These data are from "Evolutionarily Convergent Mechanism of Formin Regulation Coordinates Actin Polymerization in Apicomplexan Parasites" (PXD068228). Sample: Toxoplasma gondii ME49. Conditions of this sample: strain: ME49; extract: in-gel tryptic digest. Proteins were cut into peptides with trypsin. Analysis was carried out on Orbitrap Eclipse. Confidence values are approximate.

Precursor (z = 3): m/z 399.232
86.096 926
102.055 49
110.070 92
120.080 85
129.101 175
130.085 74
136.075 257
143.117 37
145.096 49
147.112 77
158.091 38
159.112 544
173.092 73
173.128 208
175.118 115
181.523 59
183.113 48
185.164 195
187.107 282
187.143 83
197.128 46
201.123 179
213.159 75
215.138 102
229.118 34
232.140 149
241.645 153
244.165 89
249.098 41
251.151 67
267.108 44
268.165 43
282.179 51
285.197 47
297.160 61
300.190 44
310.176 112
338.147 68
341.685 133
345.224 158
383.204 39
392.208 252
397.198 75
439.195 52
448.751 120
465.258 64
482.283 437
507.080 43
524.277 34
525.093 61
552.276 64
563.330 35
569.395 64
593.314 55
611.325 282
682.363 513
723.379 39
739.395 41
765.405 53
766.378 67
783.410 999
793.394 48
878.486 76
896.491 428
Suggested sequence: ISVLTAEHLGR
Confidence: very high
Elemental formula: C52H90N16O16
Share of listed intensity explained: 82%
Backbone bonds with an ion: 9 of 10
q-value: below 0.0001
From protein: Diacylglycerol kinase (TGME49_202460, S8GEF4)
Location: 104-114
Organism: Toxoplasma gondii
Measured neutral mass: 1194.674 Da
Fragment annotation: y1 175.118; y2 232.140; y3 345.224; y4 482.283; y4 2+ 241.645; y5 611.325; y6 682.363; y6 2+ 341.685; y7 783.410; y7 2+ 392.208; y8 896.491; y8 2+ 448.751; b2 201.123; b3 300.190; y1-NH3 158.091; y4-NH3 465.258; y5-H2O 593.314; y5-H2O 2+ 297.160; y7-H2O 765.405; y7-NH3 766.378; y7-H2O 2+ 383.204; y8-H2O 878.486; b2-H2O 183.113; b3-H2O 282.179; a2 173.128; internal TA-CO 145.096; internal SV-CO 159.112; internal TA 173.092; internal VL-CO 185.164; internal SV 187.107; internal LT-CO 187.143; internal LT-H2O 197.128; internal VL 213.159; internal LT 215.138; internal EH-H2O 249.098; internal HL 251.151; internal EH 267.108; internal AEH 338.147; internal TAEH 439.195; L/I immonium 86.096; E immonium 102.055; H immonium 110.070